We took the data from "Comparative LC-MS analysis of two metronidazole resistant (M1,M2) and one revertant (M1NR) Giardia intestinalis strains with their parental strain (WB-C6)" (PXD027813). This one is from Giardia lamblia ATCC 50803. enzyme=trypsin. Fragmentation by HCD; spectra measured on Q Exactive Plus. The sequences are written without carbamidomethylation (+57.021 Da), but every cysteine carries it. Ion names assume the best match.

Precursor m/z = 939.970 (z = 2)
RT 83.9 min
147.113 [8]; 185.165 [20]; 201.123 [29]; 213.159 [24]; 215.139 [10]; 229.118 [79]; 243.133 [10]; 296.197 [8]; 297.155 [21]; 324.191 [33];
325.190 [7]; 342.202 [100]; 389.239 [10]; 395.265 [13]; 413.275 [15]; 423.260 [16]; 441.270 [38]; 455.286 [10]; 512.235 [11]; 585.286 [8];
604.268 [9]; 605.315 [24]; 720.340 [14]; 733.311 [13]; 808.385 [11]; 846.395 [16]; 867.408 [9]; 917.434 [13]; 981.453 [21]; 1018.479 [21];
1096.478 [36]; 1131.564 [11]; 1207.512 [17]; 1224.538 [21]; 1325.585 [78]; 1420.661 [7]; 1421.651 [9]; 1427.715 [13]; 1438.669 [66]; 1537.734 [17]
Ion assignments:
147.113 y1
185.165 int VL-28
201.123 a2
213.159 int VL
215.139 int LT
229.118 b2
243.133 int EL
324.191 b3-18
342.202 b3
389.239 y3
413.275 a4
423.260 b4-18
441.270 b4
605.315 y5
720.340 y6
867.408 y7
981.453 y8
1096.478 y9
1207.512 y10-17
1224.538 y10
1325.585 y11
1420.661 y12-18
1421.651 y12-17
1438.669 y12
1537.734 y13
Top candidate: EVLVLTQDNFDSELEK (prob. 0.99)
Formula: C82H131N19O31
Calculated mass: 1877.9258 Da
Explained intensity: 79%
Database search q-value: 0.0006
From protein: Protein disulfide isomerase PDI4 (GL50803_00103713, A8B3I4)
Location: 16-31
Measured neutral mass: 1877.925 Da
Cleavage: one end was not made by the enzyme
Residues whose order the peaks leave open: E1-V2, S12-E13, L14-E15